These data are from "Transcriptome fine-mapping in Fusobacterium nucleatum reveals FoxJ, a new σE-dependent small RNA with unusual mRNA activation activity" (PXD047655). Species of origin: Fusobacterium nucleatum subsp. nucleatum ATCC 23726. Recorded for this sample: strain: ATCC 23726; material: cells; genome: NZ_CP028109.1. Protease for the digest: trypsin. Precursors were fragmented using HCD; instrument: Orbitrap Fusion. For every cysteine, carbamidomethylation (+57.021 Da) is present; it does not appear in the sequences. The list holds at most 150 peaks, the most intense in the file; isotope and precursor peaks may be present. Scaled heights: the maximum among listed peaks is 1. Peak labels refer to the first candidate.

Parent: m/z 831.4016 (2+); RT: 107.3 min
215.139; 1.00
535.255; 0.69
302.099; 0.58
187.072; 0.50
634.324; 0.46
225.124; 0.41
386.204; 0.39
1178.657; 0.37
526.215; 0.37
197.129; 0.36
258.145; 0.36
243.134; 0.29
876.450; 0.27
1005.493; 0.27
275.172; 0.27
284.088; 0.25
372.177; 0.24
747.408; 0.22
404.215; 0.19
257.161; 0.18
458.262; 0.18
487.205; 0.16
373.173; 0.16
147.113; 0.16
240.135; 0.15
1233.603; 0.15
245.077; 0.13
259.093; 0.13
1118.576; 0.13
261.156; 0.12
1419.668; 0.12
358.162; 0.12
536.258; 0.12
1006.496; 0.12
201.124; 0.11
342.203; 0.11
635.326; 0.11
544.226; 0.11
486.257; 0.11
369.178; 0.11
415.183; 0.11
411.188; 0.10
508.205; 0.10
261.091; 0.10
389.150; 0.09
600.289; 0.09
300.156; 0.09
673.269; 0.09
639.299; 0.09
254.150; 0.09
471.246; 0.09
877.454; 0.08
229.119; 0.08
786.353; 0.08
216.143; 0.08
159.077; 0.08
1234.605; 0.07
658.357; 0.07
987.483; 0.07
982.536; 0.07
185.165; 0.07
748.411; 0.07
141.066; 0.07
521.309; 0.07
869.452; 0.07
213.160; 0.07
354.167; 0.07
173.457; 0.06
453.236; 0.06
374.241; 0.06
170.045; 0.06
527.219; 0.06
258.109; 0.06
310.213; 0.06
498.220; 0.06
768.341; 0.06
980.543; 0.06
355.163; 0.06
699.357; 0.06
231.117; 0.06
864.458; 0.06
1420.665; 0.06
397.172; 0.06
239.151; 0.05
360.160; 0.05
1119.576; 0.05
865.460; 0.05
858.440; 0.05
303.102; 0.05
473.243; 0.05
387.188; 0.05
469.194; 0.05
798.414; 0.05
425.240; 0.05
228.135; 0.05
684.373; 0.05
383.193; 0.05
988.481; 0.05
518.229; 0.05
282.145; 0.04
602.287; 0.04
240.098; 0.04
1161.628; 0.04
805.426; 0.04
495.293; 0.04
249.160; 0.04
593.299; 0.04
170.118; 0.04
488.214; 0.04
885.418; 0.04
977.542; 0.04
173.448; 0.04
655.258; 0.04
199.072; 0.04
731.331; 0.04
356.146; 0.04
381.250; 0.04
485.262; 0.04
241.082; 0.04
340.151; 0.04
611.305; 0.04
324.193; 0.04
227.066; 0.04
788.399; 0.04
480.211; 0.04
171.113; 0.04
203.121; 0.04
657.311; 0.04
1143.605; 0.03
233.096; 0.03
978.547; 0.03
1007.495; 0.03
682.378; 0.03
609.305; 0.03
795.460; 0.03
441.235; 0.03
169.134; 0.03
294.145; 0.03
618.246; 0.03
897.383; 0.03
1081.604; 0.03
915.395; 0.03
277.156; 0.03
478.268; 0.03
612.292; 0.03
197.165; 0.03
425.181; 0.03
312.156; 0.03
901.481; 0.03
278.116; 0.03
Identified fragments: 147.113 (y1), 275.172 (y2), 404.215 (y3), 535.255 (y4), 634.324 (y5), 747.408 (y6), 876.450 (y7), 1005.493 (y8), 1118.576 (y9), 1233.603 (y10), 1419.668 (y12), 243.134 (b2), 300.156 (b3), 544.226 (b5), 657.311 (b6), 786.353 (b7), 915.395 (b8), 257.161 (y2-H2O), 258.145 (y2-NH3), 386.204 (y3-H2O), 387.188 (y3-NH3), 518.229 (y4-NH3), 858.440 (y7-H2O), 987.483 (y8-H2O), 225.124 (b2-H2O), 282.145 (b3-H2O), 411.188 (b4-H2O), 526.215 (b5-H2O), 639.299 (b6-H2O), 768.341 (b7-H2O), 897.383 (b8-H2O), 215.139 (a2), 159.077 (int. GE-CO), 171.113 (int. LG), 185.165 (int. IV-CO), 187.072 (int. GE), 201.124 (int. DL-CO), 203.121 (int. VM-CO), 213.160 (int. IV), 227.066 (int. ED-H2O), 229.119 (int. DL), 231.117 (int. VM), 233.096 (int. ME-CO), 240.098 (int. EQ-H2O), 241.082 (int. EE-H2O), 245.077 (int. ED), 258.109 (int. EQ), 259.093 (int. EE), 261.091 (int. ME), 284.088 (int. GED-H2O), 302.099 (int. GED), 324.193 (int. EIV-H2O), 340.151 (int. EDL-H2O), 342.203 (int. EIV), 354.167 (int. LEE-H2O), 358.162 (int. EDL), 360.160 (int. VME), 372.177 (int. LEE), 389.150 (int. MEQ), 415.183 (int. LGED), 471.246 (int. EEIV), 473.243 (int. EIVM), 485.262 (int. LEEI), 487.205 (int. EDLE), 216.143 (a2 M+1), 303.102 (int. GED M+1), 527.219 (b5-H2O M+1), 536.258 (y4 M+1), 635.326 (y5 M+1), 748.411 (y6 M+1), 877.454 (y7 M+1), 988.481 (y8-H2O M+1), 1006.496 (y8 M+1), 1007.495 (y8 M+2), 1119.576 (y9 M+1), 1234.605 (y10 M+1), 1420.665 (y12 M+1)
Assignment: ELGEDLEEIVMEQK
Confidence in the match: 0.99
Other candidates: none found
Precursor error: +1.3 ppm; Share of listed intensity explained: 71%; Bond coverage: 12 of 13; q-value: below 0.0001; Protein: FAD dependent oxidoreductase (glpO, D5RC44)